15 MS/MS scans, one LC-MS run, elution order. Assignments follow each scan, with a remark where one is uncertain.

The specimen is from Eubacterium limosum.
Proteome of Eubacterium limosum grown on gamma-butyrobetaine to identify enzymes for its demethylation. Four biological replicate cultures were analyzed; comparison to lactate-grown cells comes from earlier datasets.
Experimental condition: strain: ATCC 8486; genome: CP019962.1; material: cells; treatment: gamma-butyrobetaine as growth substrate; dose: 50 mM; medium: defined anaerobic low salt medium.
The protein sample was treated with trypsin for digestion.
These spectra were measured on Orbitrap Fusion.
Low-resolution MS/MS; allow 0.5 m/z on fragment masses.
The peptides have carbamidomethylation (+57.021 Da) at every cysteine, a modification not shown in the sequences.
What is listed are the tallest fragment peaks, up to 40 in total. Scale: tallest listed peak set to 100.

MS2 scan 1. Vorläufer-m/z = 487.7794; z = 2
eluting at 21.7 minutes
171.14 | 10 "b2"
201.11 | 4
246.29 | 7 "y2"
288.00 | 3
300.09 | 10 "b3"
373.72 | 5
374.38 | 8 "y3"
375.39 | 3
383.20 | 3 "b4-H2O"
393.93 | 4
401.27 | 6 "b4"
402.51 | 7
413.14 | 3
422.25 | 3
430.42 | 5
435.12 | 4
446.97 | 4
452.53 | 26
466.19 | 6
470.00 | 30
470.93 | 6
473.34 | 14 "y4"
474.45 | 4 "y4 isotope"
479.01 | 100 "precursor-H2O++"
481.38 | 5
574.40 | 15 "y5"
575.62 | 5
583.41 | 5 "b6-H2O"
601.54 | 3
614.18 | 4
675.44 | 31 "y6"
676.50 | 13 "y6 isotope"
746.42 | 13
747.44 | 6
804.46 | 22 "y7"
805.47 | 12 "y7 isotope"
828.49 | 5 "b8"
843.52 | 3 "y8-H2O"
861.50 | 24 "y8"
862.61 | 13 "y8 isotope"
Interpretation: IGETTVQVK - almost certain, 99%

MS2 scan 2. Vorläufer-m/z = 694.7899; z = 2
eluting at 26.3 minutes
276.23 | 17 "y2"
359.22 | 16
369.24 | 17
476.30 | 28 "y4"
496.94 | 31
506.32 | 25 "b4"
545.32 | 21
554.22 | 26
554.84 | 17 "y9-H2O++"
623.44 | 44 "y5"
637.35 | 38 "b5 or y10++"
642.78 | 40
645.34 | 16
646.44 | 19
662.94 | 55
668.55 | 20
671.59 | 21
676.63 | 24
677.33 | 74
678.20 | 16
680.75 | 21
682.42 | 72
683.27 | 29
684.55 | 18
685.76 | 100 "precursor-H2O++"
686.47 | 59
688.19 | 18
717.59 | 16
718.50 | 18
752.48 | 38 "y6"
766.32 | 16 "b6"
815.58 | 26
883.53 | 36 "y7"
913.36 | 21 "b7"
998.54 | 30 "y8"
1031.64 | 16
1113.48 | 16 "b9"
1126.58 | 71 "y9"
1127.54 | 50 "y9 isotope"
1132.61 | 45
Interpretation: DM(ox)QDMEFTVEK - almost certain, 99%

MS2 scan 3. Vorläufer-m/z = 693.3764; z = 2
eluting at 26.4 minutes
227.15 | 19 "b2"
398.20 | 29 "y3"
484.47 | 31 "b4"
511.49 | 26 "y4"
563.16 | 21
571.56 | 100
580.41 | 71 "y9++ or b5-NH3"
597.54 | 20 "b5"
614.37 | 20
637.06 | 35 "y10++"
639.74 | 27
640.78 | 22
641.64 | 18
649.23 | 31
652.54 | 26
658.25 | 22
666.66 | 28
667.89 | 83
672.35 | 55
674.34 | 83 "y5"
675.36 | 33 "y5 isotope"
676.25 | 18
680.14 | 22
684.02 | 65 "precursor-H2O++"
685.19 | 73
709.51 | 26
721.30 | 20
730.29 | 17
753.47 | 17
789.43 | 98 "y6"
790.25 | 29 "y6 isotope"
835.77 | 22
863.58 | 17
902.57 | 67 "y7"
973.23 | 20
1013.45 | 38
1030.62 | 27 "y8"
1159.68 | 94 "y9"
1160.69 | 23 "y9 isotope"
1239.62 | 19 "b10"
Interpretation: IIEQLDYINHK - almost certain, 99%

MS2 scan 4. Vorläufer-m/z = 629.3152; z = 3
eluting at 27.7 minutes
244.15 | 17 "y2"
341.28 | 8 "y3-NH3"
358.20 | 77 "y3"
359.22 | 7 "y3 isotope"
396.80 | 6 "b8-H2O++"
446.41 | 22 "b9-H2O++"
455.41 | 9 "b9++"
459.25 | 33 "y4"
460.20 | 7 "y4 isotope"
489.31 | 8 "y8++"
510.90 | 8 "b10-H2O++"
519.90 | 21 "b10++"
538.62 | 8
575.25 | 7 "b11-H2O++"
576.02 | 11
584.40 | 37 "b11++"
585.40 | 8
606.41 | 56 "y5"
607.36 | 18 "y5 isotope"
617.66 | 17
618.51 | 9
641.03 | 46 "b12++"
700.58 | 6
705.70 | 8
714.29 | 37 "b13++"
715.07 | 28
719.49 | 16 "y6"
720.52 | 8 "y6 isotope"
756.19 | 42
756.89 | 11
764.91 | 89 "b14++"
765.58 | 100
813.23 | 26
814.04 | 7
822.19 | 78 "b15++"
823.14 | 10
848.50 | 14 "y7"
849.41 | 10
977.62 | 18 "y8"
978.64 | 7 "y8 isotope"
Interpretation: SHIAEQGSVEEIFTNPK - almost certain, 99%

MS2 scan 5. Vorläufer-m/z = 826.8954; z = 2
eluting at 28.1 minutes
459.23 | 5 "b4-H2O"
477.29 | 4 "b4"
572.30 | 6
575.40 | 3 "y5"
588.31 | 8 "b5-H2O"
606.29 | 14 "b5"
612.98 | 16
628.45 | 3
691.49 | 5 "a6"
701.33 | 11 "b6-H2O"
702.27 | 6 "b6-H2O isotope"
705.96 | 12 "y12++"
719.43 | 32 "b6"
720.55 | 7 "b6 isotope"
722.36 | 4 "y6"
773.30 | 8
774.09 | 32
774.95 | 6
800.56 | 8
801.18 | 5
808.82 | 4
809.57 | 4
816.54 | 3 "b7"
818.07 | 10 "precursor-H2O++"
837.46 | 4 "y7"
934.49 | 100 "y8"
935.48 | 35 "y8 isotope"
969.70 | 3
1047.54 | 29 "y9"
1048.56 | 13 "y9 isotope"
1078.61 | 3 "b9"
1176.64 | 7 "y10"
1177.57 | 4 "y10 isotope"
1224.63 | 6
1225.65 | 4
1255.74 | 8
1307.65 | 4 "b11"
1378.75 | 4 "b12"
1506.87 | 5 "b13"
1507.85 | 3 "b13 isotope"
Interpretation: IESFELPDM(ox)TQAQK - almost certain, 99%

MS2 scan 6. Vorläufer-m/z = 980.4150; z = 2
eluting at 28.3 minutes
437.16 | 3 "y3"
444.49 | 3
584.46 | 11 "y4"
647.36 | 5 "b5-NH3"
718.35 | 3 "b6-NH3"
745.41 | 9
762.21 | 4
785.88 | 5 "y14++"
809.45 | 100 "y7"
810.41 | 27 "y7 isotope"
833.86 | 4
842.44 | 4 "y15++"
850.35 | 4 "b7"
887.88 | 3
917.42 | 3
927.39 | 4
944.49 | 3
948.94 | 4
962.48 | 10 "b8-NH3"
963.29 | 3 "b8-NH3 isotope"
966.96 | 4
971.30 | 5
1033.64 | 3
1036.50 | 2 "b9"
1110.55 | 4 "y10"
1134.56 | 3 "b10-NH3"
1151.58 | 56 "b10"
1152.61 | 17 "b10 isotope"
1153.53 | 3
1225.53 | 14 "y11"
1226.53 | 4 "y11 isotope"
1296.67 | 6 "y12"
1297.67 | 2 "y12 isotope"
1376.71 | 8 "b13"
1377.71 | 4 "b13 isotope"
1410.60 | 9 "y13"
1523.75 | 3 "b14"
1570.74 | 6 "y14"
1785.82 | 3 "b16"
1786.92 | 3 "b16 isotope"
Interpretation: YLICNADEGDPGAFM(ox)DR - almost certain, 99%

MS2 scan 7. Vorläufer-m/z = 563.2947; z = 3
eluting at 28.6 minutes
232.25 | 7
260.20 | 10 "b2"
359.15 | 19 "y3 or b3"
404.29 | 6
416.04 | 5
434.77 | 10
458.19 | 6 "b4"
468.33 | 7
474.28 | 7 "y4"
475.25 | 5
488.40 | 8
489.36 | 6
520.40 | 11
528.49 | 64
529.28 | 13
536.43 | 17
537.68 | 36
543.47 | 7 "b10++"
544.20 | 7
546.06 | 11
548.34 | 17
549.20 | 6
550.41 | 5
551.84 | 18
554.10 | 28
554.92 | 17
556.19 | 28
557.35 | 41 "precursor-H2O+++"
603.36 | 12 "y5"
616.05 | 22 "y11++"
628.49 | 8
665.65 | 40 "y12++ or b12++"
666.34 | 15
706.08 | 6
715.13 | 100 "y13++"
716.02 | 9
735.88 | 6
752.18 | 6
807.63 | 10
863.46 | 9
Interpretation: CVVVGDKDVLEDAIR - almost certain, 99%

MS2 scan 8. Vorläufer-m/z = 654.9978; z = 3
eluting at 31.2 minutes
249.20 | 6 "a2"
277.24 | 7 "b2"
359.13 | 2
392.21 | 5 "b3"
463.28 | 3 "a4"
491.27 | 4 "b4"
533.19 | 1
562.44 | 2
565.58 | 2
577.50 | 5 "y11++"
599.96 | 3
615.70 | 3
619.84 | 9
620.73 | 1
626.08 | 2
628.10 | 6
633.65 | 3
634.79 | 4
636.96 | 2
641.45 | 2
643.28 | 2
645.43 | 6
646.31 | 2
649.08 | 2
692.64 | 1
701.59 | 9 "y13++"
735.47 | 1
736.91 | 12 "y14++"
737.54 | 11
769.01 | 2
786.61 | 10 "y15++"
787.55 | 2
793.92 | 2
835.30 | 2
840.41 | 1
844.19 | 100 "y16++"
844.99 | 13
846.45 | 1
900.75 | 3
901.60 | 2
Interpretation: YIDVAFTGVDHVDLEAAK - highly likely, 90%

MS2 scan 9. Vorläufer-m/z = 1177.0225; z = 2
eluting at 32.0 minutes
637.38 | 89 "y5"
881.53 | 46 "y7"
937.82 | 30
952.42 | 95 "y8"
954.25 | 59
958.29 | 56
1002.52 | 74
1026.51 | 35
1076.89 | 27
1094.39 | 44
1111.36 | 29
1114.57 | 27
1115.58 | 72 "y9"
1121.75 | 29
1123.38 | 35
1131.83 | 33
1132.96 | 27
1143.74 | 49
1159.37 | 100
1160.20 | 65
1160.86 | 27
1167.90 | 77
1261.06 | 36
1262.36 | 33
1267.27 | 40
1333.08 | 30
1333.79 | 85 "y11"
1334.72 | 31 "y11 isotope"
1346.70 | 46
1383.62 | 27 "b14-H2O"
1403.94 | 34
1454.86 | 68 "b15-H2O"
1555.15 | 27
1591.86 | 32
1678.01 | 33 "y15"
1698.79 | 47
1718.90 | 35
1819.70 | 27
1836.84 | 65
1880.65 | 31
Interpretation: AMTTIGTSGTVFAYADEPMM(ox)DK - about even, 45% / AMTTIGTSGTVFAYADEPM(ox)MDK - about even, 45%

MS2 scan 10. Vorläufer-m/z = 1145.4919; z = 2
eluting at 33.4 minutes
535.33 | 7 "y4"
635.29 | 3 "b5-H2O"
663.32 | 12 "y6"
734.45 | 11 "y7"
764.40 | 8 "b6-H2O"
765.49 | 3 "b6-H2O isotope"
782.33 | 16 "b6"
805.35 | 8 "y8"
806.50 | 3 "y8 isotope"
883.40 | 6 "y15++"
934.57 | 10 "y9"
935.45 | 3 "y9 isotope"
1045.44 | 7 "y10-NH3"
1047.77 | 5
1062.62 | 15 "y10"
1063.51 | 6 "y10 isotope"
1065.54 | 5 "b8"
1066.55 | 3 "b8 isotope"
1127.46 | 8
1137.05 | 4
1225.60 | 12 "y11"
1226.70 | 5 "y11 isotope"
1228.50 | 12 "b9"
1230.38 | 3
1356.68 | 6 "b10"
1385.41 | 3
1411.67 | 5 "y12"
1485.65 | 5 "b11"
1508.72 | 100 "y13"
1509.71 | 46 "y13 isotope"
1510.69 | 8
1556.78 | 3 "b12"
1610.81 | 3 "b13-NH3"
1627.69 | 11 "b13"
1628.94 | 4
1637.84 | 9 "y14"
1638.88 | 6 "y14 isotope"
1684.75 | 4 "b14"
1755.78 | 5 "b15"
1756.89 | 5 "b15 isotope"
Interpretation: FFDDQEPWYQEAAGACLDK - almost certain, 99%

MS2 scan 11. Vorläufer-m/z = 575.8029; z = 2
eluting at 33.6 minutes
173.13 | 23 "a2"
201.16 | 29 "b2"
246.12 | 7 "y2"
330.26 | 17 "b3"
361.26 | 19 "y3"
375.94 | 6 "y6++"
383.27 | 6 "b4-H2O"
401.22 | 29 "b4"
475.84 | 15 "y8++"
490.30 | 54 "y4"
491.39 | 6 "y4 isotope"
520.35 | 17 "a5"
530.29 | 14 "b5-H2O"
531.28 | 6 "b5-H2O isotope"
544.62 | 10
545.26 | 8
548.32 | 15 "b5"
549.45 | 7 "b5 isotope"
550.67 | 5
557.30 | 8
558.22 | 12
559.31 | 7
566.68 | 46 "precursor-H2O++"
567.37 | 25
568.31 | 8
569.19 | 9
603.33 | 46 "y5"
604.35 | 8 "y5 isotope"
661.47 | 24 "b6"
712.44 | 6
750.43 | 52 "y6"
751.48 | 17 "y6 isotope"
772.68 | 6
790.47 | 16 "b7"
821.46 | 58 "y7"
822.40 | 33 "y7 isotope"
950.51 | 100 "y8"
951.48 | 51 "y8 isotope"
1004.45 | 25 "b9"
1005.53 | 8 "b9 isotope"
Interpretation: SLEAFLEDVK - almost certain, 99%

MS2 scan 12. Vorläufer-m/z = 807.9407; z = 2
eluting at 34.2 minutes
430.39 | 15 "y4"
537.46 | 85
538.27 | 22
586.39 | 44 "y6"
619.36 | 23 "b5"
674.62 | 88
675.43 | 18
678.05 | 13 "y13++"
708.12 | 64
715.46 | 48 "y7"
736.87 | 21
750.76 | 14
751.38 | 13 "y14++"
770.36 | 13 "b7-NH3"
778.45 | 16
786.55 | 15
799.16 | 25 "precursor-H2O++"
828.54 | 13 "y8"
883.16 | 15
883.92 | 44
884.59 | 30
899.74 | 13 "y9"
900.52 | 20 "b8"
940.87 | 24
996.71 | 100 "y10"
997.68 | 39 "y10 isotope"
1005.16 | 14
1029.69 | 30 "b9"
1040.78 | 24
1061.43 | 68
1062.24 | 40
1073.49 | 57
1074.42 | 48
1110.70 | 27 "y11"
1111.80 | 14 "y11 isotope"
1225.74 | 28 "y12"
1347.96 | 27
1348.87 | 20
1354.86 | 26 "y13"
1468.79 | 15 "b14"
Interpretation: LFEDNPALEGVLAVK - almost certain, 99%

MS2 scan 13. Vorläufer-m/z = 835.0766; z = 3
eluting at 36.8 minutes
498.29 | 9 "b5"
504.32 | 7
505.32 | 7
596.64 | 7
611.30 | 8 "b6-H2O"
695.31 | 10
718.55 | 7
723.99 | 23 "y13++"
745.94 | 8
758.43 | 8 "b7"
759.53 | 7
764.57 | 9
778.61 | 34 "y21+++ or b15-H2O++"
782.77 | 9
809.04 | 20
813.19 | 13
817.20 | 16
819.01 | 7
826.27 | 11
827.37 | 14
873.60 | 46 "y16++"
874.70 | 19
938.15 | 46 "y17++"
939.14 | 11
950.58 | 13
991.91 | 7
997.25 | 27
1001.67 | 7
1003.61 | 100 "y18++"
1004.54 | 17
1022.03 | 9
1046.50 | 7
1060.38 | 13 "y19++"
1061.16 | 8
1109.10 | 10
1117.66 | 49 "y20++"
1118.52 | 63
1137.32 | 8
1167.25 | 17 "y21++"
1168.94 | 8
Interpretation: GLVDLMEGEITAESQEHAGTIFR - highly likely, 90%

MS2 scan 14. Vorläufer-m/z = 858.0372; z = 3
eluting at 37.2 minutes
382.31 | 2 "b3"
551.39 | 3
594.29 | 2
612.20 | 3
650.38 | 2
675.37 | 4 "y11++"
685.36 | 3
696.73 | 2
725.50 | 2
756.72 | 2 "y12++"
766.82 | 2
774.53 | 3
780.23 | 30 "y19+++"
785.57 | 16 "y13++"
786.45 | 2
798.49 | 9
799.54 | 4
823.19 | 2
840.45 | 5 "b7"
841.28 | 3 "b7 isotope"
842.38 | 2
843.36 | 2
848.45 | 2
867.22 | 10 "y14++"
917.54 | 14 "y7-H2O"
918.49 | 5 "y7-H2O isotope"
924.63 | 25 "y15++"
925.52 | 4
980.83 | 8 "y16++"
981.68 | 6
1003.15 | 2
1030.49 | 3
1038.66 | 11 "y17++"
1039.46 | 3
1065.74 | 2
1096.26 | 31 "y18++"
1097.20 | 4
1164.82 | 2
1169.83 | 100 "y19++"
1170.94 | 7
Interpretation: SFFDDLDYGYSLVDAEHMEYR - highly likely, 90%

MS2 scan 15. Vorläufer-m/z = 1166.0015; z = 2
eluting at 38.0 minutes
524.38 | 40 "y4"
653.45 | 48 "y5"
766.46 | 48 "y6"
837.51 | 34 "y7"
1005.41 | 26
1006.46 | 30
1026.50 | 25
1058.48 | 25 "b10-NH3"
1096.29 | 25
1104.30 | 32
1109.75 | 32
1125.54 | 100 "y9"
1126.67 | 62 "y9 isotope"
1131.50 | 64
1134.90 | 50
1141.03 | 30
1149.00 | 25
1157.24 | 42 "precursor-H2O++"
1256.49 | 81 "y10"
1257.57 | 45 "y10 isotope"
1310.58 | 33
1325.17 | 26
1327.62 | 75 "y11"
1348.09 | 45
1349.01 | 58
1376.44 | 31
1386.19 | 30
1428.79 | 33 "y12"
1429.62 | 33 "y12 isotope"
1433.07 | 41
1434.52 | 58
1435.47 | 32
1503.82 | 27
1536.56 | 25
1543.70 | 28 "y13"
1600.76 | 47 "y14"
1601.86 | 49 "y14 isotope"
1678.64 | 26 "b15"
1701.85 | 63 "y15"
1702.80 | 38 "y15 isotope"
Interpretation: STFMYTGDTAMCQALEEFTK - almost certain, 99%